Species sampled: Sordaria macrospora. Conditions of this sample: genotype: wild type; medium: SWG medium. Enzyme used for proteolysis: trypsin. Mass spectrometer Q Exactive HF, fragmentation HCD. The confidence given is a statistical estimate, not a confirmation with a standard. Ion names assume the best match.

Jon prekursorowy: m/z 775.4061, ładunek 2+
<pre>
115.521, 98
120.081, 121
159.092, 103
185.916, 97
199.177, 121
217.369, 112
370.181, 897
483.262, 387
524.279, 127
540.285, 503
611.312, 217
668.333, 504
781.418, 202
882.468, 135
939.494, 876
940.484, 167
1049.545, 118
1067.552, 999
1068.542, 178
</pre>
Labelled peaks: y4 524.279, y7 +LGS 781.418, y11 1067.552, b3 +C(+39.99)LL 370.181, b4 +L 483.262, b5 +G 540.285, b6 +A 611.312, b7 +G 668.333, b9 +TL 882.468, b10 +G 939.494, y11-H2O 1049.545
Peptide: C(+39.99)LLLGAGTLGSYVSR 0.70
Measured neutral mass: 1548.798 Da